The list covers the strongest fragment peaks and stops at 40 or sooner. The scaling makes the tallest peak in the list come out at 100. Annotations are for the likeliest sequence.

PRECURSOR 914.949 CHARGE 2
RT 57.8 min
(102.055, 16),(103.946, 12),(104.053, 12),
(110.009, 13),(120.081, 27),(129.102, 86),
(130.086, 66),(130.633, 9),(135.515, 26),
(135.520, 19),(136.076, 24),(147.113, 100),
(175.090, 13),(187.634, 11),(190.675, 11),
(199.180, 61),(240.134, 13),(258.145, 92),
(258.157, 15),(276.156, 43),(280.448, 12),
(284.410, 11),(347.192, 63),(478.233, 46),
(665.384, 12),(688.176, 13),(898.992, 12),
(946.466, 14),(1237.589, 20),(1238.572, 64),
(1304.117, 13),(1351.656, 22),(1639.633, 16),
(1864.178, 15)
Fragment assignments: y1 = 147.11; y2 = 276.16; y3 = 347.19; y4 = 478.23; b8 = 946.47; b10 = 1238.57; b11 = 1351.66; y1-H2O = 129.10; y1-NH3 = 130.09; y2-H2O = 258.15; y10-H2O = 1237.59; a2 = 199.18; imm. E = 102.06; imm. M = 104.05; imm. Y = 136.08
Best match: ILSEMRSQ(+0.98)YEIMAEK - 0.70; alternatively none of these - 0.30
Measured neutral mass: 1827.883 Da

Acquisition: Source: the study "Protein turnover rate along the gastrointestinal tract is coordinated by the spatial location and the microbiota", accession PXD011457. The sample analysed here came from Mus musculus. Conditions of this sample: fraction: SAX fraction pH 3. The digestion used trypsin. The fragments were produced by HCD.